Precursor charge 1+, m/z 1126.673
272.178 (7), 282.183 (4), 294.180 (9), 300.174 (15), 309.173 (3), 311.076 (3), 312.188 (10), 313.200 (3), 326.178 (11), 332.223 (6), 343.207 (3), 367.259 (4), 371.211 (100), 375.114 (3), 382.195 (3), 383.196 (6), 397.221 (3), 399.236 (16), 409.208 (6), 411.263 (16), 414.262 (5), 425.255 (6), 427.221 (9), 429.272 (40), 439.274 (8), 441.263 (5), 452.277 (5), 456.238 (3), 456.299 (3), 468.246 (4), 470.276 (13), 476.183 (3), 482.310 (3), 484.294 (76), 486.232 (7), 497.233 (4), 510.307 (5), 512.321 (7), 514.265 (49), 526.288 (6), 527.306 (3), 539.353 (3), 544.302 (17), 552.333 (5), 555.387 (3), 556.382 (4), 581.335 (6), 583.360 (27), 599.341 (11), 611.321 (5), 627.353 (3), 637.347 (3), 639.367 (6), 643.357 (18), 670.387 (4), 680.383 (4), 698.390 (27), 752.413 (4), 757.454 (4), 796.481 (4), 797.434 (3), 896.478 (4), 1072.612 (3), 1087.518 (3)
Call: ALWLVDPLTV
Confidence: 0.99
Mods: none; Calculated mass: 1125.6434 Da; Share of listed intensity explained: 72%; Cleavages seen: 5 of 9; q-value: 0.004; From protein: Acetyl-coenzyme A transporter 1 (SLC33A1, O00400); Protein's organism: Homo sapiens; Precursor neutral mass: 1125.666 Da
Fragment assignments: 332.223 = y(3), 429.272 = y(4), 544.302 = y(5), 643.357 = y(6), 371.211 = b(3), 484.294 = b(4), 583.360 = b(5), 698.390 = b(6), 411.263 = y(4)-H2O, 526.288 = y(5)-H2O, 680.383 = b(6)-H2O, 343.207 = a(3), 456.299 = a(4), 670.387 = a(6), 272.178 = LW-CO internal, 294.180 = PLT-H2O internal, 300.174 = LW internal, 312.188 = PLT internal, 326.178 = DPL internal, 399.236 = WLV internal, 427.221 = DPLT internal, 512.321 = LWLV internal, 514.265 = WLVD internal

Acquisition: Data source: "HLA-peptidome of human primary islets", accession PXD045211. Sampled organism(s): Homo sapiens. Recorded for this sample: material: pancreatic islets; clinical group: non-diabetic donor; treatment: none (untreated); extract: HLA class I-bound peptides (W6/32 immunoprecipitation). Sample preparation did not include digestion with a protease. MS instrument: timsTOF SCP.